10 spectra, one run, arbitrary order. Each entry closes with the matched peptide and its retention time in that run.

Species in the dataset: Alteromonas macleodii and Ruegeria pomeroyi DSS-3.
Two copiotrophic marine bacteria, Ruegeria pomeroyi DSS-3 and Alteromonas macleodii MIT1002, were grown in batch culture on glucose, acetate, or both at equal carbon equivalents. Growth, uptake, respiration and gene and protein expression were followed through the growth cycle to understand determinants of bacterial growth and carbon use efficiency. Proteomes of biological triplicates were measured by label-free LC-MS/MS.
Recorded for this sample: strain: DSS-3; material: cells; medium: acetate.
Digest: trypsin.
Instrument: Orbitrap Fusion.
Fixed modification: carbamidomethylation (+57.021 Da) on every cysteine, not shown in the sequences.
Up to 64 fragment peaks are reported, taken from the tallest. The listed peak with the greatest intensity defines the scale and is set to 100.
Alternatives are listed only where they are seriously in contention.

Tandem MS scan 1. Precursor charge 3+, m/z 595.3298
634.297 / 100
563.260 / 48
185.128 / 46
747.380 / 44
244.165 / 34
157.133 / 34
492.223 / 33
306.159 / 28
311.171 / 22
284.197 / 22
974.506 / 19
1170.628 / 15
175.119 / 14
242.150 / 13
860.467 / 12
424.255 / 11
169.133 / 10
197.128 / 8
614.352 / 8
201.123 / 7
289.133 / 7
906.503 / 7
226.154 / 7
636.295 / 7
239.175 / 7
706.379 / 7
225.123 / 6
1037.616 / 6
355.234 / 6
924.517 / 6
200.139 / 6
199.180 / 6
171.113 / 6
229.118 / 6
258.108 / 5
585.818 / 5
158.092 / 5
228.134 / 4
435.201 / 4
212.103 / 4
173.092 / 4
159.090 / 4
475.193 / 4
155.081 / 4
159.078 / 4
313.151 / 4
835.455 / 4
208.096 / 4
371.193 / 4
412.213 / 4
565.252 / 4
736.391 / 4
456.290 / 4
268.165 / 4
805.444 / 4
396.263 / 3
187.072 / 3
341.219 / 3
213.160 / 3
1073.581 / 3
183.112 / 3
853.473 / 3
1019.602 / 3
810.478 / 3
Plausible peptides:
1. ALVATGTPVNLLAAGEMR (almost certain, 99%)
Interpreted peaks:
| m/z | ion |
|---|---|
| 155.081 | int. AT-H2O |
| 157.133 | a2 |
| 158.092 | y1-NH3 |
| 169.133 | int. PV-CO |
| 171.113 | int. VA |
| 173.092 | int. AT |
| 175.119 | y1 |
| 185.128 | b2 |
| 187.072 | int. GE |
| 197.128 | int. PV |
| 200.139 | int. NL-CO |
| 213.160 | int. LV |
| 228.134 | int. NL |
| 258.108 | int. AGE |
| 284.197 | b3 |
| 289.133 | y2-NH3 |
| 306.159 | y2 |
| 311.171 | int. PVN |
| 341.219 | int. NLL |
| 355.234 | b4 |
| 424.255 | int. PVNL |
| 435.201 | y3 |
| 475.193 | y4-NH3 |
| 492.223 | y4 |
| 563.260 | y5 |
| 585.818 | y11++ |
| 614.352 | b7 |
| 634.297 | y6 |
| 747.380 | y7 |
| 810.478 | b9 |
| 860.467 | y8 |
| 906.503 | b10-H2O |
| 924.517 | b10 |
| 974.506 | y9 |
| 1073.581 | y10 |
| 1170.628 | y11 |
RT: 109.6 min

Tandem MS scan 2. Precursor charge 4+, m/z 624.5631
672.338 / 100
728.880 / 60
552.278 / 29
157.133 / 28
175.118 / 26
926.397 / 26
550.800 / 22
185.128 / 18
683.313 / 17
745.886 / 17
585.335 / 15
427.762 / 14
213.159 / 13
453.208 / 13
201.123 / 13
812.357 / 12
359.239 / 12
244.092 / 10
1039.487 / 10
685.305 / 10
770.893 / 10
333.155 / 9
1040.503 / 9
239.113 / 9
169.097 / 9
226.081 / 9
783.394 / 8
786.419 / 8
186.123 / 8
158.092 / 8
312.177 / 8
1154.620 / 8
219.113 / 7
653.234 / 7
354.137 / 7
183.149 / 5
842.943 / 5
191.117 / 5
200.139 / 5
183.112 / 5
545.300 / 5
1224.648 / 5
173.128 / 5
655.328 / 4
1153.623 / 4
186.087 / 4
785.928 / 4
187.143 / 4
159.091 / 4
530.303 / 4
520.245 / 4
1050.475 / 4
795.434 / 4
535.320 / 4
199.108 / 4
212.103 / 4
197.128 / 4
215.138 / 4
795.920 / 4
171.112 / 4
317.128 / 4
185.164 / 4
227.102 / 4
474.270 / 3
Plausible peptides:
1. HTDVVMENLIGADMDRIPELAR (almost certain, 99%)
Interpreted peaks:
| m/z | ion |
|---|---|
| 157.133 | int. LA-CO |
| 158.092 | y1-NH3 |
| 171.112 | int. IG |
| 175.118 | y1 |
| 185.128 | int. LA |
| 199.108 | int. PE-CO |
| 226.081 | int. EN-H2O |
| 227.102 | int. PE |
| 239.113 | b2 |
| 244.092 | int. EN |
| 333.155 | b6-H2O++ |
| 354.137 | b3 |
| 359.239 | y3 |
| 427.762 | y7++ |
| 453.208 | b4 |
| 520.245 | b9++ |
| 550.800 | y9++ |
| 552.278 | b5 |
| 585.335 | y5 |
| 672.338 | y12++ |
| 683.313 | b6 |
| 728.880 | y13++ |
| 812.357 | b7 |
| 926.397 | b8 |
| 1039.487 | b9 |
RT: 118.7 min

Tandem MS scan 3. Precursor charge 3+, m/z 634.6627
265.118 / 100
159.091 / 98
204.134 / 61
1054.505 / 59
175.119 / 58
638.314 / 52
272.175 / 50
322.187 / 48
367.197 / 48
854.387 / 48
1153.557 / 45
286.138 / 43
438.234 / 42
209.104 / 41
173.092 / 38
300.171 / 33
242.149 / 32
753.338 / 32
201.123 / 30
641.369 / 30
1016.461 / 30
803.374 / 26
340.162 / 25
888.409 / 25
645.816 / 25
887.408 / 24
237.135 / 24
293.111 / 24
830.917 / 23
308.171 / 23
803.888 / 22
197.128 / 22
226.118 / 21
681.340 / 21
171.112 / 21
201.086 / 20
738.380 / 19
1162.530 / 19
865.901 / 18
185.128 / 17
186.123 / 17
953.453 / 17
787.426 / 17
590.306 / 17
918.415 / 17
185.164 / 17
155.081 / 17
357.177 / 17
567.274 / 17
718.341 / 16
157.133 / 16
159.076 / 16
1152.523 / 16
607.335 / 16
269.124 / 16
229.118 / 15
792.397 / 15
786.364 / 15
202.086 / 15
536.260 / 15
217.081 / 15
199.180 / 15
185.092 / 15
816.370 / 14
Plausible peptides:
1. GALWIAHVTVTDAEAYGK (almost certain, 99%)
Interpreted peaks:
| m/z | ion |
|---|---|
| 159.091 | Imm-W |
| 186.123 | y2-H2O |
| 204.134 | y2 |
| 242.149 | b3 |
| 308.171 | int. AHV |
| 322.187 | int. IAH |
| 367.197 | y3 |
| 438.234 | y4 |
| 567.274 | y5 |
| 638.314 | y6 |
| 645.816 | y12++ |
| 681.340 | y13++ |
| 753.338 | y7 |
| 830.917 | y15++ |
| 854.387 | y8 |
| 953.453 | y9 |
| 1054.505 | y10 |
RT: 105.4 min

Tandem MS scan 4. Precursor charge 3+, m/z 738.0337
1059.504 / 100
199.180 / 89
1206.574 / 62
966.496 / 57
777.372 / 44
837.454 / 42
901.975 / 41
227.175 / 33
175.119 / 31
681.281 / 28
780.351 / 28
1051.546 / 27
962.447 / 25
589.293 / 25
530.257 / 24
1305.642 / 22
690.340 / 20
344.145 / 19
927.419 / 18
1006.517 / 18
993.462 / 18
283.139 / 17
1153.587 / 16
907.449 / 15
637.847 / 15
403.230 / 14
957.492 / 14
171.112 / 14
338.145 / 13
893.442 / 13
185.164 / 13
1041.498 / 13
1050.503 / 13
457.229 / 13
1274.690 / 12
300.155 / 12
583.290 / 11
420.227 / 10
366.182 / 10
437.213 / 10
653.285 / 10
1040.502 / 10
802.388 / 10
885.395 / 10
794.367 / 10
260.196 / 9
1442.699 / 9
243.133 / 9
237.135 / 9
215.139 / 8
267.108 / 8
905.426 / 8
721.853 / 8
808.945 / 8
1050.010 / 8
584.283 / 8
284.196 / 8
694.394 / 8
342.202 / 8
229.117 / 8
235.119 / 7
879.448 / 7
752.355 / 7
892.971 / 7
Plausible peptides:
1. ILDDIAEHVFPGQSTGEIDR (almost certain, 99%)
Interpreted peaks:
| m/z | ion |
|---|---|
| 175.119 | y1 |
| 199.180 | a2 |
| 215.139 | int. EI-CO |
| 227.175 | b2 |
| 229.117 | int. LD |
| 237.135 | int. HV |
| 243.133 | int. EI |
| 267.108 | int. EH |
| 283.139 | int. PGQ |
| 300.155 | int. DIA |
| 338.145 | int. AEH |
| 342.202 | b3 |
| 344.145 | int. LDD |
| 403.230 | y3 |
| 437.213 | int. AEHV |
| 457.229 | b4 |
| 530.257 | y10++ |
| 589.293 | y5 |
| 690.340 | y6 |
| 721.853 | y13++ |
| 777.372 | y7 |
| 905.426 | y8 |
| 907.449 | b8 |
| 962.447 | y9 |
| 993.462 | y18++ |
| 1006.517 | b9 |
| 1041.498 | y10-H2O |
| 1050.010 | y19++ |
| 1050.503 | y19++ isotope |
| 1059.504 | y10 |
| 1153.587 | b10 |
| 1206.574 | y11 |
| 1305.642 | y12 |
| 1442.699 | y13 |
RT: 103.1 min

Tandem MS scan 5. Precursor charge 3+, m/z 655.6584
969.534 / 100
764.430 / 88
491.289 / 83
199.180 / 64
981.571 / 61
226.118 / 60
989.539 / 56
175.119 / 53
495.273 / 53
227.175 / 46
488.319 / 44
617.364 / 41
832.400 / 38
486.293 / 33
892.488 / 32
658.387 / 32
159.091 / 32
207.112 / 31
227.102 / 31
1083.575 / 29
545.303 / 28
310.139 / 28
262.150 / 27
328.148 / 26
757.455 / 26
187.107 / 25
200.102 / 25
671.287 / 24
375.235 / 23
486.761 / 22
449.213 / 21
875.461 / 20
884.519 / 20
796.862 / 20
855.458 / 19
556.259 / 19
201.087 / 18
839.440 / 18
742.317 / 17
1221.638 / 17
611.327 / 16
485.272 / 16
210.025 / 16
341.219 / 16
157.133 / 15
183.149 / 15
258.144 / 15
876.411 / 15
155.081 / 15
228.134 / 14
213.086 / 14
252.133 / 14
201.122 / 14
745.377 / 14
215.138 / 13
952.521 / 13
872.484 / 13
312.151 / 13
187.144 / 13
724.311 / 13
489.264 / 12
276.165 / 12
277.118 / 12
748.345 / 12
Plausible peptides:
1. YAPETVEDAPQFELLSR (almost certain, 99%)
Interpreted peaks:
| m/z | ion |
|---|---|
| 175.119 | y1 |
| 207.112 | a2 |
| 262.150 | y2 |
| 310.139 | int. PET-H2O |
| 328.148 | int. PET |
| 375.235 | y3 |
| 486.761 | y8-NH3++ |
| 488.319 | y4 |
| 495.273 | y8++ |
| 556.259 | int. PETVE |
| 617.364 | y5 |
| 671.287 | int. PETVED |
| 764.430 | y6 |
| 875.461 | y7-NH3 |
| 892.488 | y7 |
| 989.539 | y8 |
RT: 106.0 min

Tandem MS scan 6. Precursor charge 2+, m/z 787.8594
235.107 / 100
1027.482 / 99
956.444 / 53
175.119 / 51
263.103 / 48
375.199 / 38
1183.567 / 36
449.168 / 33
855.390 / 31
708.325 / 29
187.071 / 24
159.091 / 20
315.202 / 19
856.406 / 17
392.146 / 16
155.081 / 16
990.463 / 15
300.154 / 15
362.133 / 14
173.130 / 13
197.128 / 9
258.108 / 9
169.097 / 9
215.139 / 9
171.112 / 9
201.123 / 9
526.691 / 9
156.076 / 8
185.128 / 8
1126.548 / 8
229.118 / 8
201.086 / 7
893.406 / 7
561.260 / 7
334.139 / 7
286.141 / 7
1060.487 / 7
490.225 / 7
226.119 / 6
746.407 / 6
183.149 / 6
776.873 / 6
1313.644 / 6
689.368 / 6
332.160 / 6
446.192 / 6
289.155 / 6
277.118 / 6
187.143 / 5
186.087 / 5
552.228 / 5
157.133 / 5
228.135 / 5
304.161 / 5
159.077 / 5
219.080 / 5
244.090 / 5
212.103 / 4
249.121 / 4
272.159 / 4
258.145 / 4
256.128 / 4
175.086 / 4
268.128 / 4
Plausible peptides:
1. DFEGVATFFADAER (almost certain, 99%)
Interpreted peaks:
| m/z | ion |
|---|---|
| 159.077 | int. EG-CO |
| 171.112 | int. VA |
| 175.119 | y1 |
| 187.071 | int. EG |
| 201.086 | int. AE |
| 228.135 | int. GVA |
| 235.107 | a2 |
| 249.121 | int. TF |
| 258.108 | int. ADA |
| 263.103 | b2 |
| 268.128 | int. EGV-H2O |
| 272.159 | int. VAT |
| 277.118 | int. FE |
| 286.141 | int. EGV |
| 304.161 | y2 |
| 334.139 | int. FEG |
| 375.199 | y3 |
| 392.146 | b3 |
| 449.168 | b4 |
| 490.225 | y4 |
| 561.260 | y5 |
| 708.325 | y6 |
| 855.390 | y7 |
| 956.444 | y8 |
| 1027.482 | y9 |
| 1126.548 | y10 |
| 1183.567 | y11 |
RT: 127.8 min

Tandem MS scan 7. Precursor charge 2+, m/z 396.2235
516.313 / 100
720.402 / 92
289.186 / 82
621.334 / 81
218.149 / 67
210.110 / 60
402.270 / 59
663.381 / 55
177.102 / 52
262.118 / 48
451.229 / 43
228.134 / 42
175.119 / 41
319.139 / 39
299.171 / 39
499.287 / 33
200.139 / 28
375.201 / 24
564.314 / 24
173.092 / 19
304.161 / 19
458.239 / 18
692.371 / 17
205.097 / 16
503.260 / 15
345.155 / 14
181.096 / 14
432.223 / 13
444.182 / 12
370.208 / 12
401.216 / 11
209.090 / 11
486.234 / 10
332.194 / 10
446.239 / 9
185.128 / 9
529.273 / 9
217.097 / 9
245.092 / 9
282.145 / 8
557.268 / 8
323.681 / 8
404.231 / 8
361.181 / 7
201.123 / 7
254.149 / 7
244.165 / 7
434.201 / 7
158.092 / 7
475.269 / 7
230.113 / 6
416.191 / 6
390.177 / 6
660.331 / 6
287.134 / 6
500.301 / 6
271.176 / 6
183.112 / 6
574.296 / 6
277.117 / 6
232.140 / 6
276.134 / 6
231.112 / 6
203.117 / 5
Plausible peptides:
1. AGFNLAAK (almost certain, 99%)
Interpreted peaks:
| m/z | ion |
|---|---|
| 200.139 | y2-H2O |
| 201.123 | y2-NH3 |
| 218.149 | y2 |
| 271.176 | y3-H2O |
| 276.134 | b3 |
| 289.186 | y3 |
| 299.171 | int. NLA |
| 319.139 | int. GFN |
| 323.681 | y6-NH3++ |
| 332.194 | y6++ |
| 370.208 | int. NLAA |
| 375.201 | int. FNL |
| 390.177 | b4 |
| 402.270 | y4 |
| 432.223 | int. GFNL |
| 446.239 | int. FNLA |
| 475.269 | a5 |
| 486.234 | b5-NH3 |
| 499.287 | y5-NH3 |
| 503.260 | b5 |
| 516.313 | y5 |
| 557.268 | b6-NH3 |
| 574.296 | b6 |
| 663.381 | y6 |
| 720.402 | y7 |
RT: 60.2 min

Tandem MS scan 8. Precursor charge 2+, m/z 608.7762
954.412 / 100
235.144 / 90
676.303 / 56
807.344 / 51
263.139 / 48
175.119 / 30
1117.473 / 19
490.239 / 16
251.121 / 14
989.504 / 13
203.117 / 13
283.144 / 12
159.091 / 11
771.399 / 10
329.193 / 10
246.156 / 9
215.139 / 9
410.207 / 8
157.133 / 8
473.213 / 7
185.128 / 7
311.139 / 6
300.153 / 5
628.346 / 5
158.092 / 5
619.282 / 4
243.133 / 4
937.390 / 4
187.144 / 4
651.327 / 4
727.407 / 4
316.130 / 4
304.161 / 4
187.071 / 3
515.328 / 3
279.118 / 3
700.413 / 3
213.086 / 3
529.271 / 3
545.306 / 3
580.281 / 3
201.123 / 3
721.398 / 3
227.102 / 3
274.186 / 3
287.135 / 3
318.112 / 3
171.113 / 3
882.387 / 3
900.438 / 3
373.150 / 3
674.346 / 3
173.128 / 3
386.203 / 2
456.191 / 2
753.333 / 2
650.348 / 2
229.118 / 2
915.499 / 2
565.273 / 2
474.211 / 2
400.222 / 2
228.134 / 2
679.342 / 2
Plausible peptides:
1. VYFMGEWER (almost certain, 99%)
Interpreted peaks:
| m/z | ion |
|---|---|
| 158.092 | y1-NH3 |
| 159.091 | Imm-W |
| 175.119 | y1 |
| 187.071 | int. GE |
| 235.144 | a2 |
| 251.121 | int. FM-CO |
| 263.139 | b2 |
| 279.118 | int. FM |
| 283.144 | int. YF-CO |
| 287.135 | y2-NH3 |
| 304.161 | y2 |
| 311.139 | int. YF |
| 316.130 | int. EW |
| 318.112 | int. MGE |
| 373.150 | int. GEW |
| 410.207 | b3 |
| 473.213 | y3-NH3 |
| 490.239 | y3 |
| 619.282 | y4 |
| 676.303 | y5 |
| 807.344 | y6 |
| 937.390 | y7-NH3 |
| 954.412 | y7 |
| 1117.473 | y8 |
RT: 98.3 min

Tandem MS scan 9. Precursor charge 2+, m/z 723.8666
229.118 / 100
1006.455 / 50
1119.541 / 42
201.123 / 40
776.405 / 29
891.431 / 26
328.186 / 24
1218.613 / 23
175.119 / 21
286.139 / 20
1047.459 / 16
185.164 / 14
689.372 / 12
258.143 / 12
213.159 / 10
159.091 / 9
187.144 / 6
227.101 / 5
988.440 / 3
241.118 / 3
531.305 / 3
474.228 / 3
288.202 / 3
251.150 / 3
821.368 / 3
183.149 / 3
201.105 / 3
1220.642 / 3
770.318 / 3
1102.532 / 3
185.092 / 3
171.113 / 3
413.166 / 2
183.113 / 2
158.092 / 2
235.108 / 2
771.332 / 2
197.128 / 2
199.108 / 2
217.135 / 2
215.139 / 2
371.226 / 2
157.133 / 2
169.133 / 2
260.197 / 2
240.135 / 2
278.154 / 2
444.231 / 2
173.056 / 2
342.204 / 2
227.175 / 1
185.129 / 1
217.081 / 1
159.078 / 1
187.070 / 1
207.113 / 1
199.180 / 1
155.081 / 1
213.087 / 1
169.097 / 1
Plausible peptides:
1. VEVLDDSGTGWLR (almost certain, 99%)
Interpreted peaks:
| m/z | ion |
|---|---|
| 158.092 | y1-NH3 |
| 159.078 | int. GT |
| 159.091 | Imm-W |
| 175.119 | y1 |
| 185.164 | int. VL-CO |
| 201.123 | a2 |
| 213.159 | int. VL |
| 229.118 | b2 |
| 288.202 | y2 |
| 328.186 | b3 |
| 342.204 | int. EVL |
| 531.305 | y4 |
| 689.372 | y6 |
| 776.405 | y7 |
| 891.431 | y8 |
| 988.440 | y9-H2O |
| 1006.455 | y9 |
| 1119.541 | y10 |
| 1218.613 | y11 |
RT: 99.0 min

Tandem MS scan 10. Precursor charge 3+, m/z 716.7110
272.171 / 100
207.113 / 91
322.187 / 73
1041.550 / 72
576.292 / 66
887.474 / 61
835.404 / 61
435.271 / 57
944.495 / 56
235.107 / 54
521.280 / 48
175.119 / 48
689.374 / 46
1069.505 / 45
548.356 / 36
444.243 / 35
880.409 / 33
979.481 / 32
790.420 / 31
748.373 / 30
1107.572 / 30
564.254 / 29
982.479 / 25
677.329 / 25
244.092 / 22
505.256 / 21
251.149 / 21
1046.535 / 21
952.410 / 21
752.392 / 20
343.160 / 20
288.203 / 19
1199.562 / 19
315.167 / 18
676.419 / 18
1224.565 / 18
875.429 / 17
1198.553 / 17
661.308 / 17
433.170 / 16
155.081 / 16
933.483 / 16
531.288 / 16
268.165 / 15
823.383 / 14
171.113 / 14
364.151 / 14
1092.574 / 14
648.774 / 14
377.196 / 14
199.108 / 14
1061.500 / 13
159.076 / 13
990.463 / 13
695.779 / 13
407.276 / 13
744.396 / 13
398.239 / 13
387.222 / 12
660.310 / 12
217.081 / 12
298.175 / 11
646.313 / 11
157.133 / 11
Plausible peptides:
1. IAHLIQGTGTDPGPTLAQMAR (almost certain, 99%)
Interpreted peaks:
| m/z | ion |
|---|---|
| 157.133 | a2 |
| 175.119 | y1 |
| 322.187 | b3 |
| 377.196 | y3 |
| 407.276 | a4 |
| 435.271 | b4 |
| 444.243 | y8++ |
| 505.256 | y4 |
| 521.280 | y10++ |
| 548.356 | b5 |
| 576.292 | y5 |
| 676.419 | b6 |
| 689.374 | y6 |
| 790.420 | y7 |
| 887.474 | y8 |
| 944.495 | y9 |
| 1041.550 | y10 |
| 1107.572 | b11 |
Probable co-eluting peptide: SFESFSALCQTR [z=2] - b2 235.107, b3 364.151, y4 564.254, y6 748.373, y7 835.404, y8 982.479, y9 1069.505, y10 1198.553
RT: 88.5 min